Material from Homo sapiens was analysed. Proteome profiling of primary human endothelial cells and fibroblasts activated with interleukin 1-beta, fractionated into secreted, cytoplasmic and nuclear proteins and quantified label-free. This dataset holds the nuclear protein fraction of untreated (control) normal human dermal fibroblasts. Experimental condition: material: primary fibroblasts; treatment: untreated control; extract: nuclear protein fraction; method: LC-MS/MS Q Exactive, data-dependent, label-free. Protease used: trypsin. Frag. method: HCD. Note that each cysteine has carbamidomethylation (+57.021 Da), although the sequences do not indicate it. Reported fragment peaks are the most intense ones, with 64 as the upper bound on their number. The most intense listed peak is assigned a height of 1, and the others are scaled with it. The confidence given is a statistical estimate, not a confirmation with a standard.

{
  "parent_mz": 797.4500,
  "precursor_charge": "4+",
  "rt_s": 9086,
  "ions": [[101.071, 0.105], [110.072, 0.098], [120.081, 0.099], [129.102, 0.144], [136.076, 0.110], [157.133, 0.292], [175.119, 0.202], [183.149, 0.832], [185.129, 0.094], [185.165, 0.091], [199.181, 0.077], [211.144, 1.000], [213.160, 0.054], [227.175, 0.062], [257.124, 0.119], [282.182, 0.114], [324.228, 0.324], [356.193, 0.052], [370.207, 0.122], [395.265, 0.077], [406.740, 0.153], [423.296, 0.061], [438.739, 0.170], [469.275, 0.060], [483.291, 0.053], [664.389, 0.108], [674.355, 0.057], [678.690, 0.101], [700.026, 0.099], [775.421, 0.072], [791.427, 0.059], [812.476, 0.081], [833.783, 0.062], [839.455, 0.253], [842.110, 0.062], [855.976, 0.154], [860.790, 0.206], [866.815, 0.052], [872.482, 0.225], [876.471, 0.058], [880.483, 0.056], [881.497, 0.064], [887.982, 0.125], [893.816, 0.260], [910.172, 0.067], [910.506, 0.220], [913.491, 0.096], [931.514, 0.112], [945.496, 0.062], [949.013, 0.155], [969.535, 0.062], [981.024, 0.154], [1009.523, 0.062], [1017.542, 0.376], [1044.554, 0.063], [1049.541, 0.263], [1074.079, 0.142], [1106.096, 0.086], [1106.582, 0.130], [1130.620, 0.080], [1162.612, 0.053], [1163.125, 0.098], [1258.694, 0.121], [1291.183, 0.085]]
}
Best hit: ALPLIVGAQLIHADKLGEKVEDSTM[Oxidation]PIRR
Assignment confidence: 99%
Chemical formula: C140H240N40O42S; Monoisotopic mass: 3185.7595 Da; Mass error: +3.6 ppm; Share of listed intensity explained: 51%; Cleavages seen: 14 of 28; Taxon: Homo sapiens; Observed mass: 3185.771 Da; Residues the ladder does not order: A1-L2, G7-Q9, K15-E18, K19-D22, S23-R28
Interpreted peaks:
y18-CH4SO²⁺ 1017.542
internal LPL 324.228
a2 157.133
y18²⁺ 1049.541
y24³⁺ 893.816
y23³⁺ 860.790
y1 175.119
y7²⁺ 438.739
y17-CH4SO²⁺ 949.013
y17²⁺ 981.024
y15-CH4SO²⁺ 855.976
y7-CH4SO²⁺ 406.740
y19-CH4SO²⁺ 1074.079
y15²⁺ 887.982
internal GAQL 370.207
internal GAQ 257.124
b3 282.182
y25³⁺ 931.514
imm. Q 101.071
y18³⁺ 700.026
imm. H 110.072
y16-CH4SO²⁺ 913.491
b2 185.129
y19²⁺ 1106.096
y7-CH4SO 812.476
y20-CH4SO²⁺ 1130.620
b4 395.265
y20³⁺ 775.421
y16²⁺ 945.496
internal PLIV 423.296
y7 876.471
y11²⁺ 674.355
y20²⁺ 1162.612
internal VGAQ 356.193